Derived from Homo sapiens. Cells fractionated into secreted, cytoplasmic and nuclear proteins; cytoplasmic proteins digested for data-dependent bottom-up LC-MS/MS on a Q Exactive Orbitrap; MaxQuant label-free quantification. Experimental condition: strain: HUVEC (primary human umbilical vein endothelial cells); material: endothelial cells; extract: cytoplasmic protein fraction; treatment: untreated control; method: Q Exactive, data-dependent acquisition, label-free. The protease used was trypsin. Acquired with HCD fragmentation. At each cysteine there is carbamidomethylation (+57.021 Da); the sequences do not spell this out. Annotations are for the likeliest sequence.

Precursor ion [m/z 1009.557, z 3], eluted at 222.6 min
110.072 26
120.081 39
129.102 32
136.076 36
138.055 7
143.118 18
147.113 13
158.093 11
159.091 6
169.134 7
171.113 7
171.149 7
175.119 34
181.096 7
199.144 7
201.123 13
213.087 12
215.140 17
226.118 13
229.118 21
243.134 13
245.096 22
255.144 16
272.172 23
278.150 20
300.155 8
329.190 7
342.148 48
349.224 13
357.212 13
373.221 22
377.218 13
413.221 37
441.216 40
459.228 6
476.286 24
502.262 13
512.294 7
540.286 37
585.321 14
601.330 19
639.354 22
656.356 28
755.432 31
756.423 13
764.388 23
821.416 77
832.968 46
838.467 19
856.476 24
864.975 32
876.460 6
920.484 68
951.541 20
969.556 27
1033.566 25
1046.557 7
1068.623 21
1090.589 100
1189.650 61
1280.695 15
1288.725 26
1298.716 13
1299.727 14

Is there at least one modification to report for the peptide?
Yes (oxidation on M15).

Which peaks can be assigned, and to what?
175.119 → y1
272.172 → y2
373.221 → y3
502.262 → y4
601.330 → y5
764.388 → y6
821.416 → y7
920.484 → y8
1033.566 → y9
1090.589 → y10
1189.650 → y11
1288.725 → y12
864.975 → y16^2
357.212 → b3
585.321 → b5
656.356 → b6
755.432 → b7
856.476 → b8
969.556 → b9
1068.623 → b10
1298.716 → b12
158.093 → y1-NH3
255.144 → y2-NH3
832.968 → y16-CH4SO^2
838.467 → b8-H2O
951.541 → b9-H2O
476.286 → b9-H2O^2
1280.695 → b12-H2O
143.118 → internal-AV-CO
171.113 → internal-AV
171.149 → internal-VV-CO
199.144 → internal-VV
201.123 → internal-VT
215.140 → internal-TI
229.118 → internal-EV
245.096 → internal-PM(ox)
300.155 → internal-VEA
342.148 → internal-PPM(ox)
441.216 → internal-PPM(ox)V
540.286 → internal-PPM(ox)VV
639.354 → internal-PPM(ox)VVV
136.076 → Y immonium
1299.727 → b12+i

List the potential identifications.
KEVVEAVTIVETPPM(ox)VVVGIVGYVETPR (prob. 99%)

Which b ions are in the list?
b3, b5, b6, b7, b8, b9, b10 and b12.

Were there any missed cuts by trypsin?
Cleavage did not occur after K1; the total is 1.